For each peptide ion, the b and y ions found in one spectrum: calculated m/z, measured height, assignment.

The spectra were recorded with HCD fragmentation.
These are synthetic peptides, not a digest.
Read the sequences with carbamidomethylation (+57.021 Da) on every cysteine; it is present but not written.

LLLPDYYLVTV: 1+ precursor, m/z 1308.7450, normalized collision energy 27
219.134: 3 [y2]; 227.175: 16 [b2]
318.202: 2 [y3]; 340.259: 10 [b3]
552.339: 3 [b5]; 594.350: 2 [y5]
715.403: 22 [b6]; 878.466: 100 [b7]
969.493: 20 [y8]; 991.550: 34 [b8]
1082.577: 7 [y9]; 1090.618: 20 [b9]
1191.666: 6 [b10]

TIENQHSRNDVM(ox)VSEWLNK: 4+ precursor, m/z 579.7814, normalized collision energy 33
147.113: 36 [y1]; 215.139: 58 [b2]
261.156: 100 [y2]; 374.240: 42 [y3]
399.187: 19 [b10^3+]; 432.209: 5 [b11^3+]
481.221: 15 [b12^3+]; 560.319: 58 [y4]
598.276: 96 [b10^2+]; 647.810: 50 [b11^2+]
658.315: 9 [y16^3+]; 675.822: 4 [y11^2+]
689.362: 48 [y5]; 701.329: 32 [y17^3+]
721.328: 66 [b12^2+]; 723.342: 5 [b6]
770.862: 5 [b13^2+]; 776.394: 82 [y6]
797.388: 19 [y13^2+]; 865.918: 19 [y14^2+]
875.462: 38 [y7]; 1022.498: 10 [y8]

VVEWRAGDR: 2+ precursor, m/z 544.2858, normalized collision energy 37
175.119: 96 [y1]; 199.144: 38 [b2]
287.656: 3 [y5^2+]; 290.146: 1 [y2]
328.187: 10 [b3]; 347.167: 8 [y3]
380.696: 100 [y6^2+]; 418.204: 34 [y4]
445.217: 10 [y7^2+]; 494.752: 14 [y8^2+]
514.266: 6 [b4]; 670.367: 7 [b5]
760.385: 1 [y6]; 798.426: 2 [b7]
889.427: 1 [y7]; 913.453: 53 [b8]

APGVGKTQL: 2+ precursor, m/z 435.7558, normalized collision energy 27
132.102: 2 [y1]; 169.097: 10 [b2]
226.119: 5 [b3]; 260.160: 1 [y2]
323.200: 1 [y6^2+]; 325.187: 3 [b4]
351.711: 1 [y7^2+]; 361.208: 3 [y3]
370.208: 1 [b8^2+]; 400.237: 100 [y8^2+]
489.303: 2 [y4]; 510.303: 1 [b6]
546.325: 20 [y5]; 611.351: 1 [b7]
645.393: 6 [y6]; 702.414: 31 [y7]
739.410: 1 [b8]; 799.467: 4 [y8]

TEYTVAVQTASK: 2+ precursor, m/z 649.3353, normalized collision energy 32
147.113: 4 [y1]; 231.098: 100 [b2]
234.145: 9 [y2]; 305.182: 9 [y3]
394.161: 14 [b3]; 402.235: 1 [y8^2+]
406.230: 22 [y4]; 495.209: 8 [b4]
534.288: 27 [y5]; 534.290: 27 [y10^2+]
594.277: 1 [b5]; 633.357: 31 [y6]
665.314: 1 [b6]; 704.394: 78 [y7]
764.383: 1 [b7]; 803.462: 46 [y8]
904.510: 47 [y9]; 1067.573: 45 [y10]
1196.616: 1 [y11]

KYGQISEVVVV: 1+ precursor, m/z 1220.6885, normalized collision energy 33
292.166: 5 [b2]; 349.187: 2 [b3]
477.246: 19 [b4]; 590.330: 47 [b5]
677.362: 17 [b6]; 806.404: 55 [b7]
905.473: 100 [b8]; 1004.541: 93 [b9]
1103.609: 46 [b10]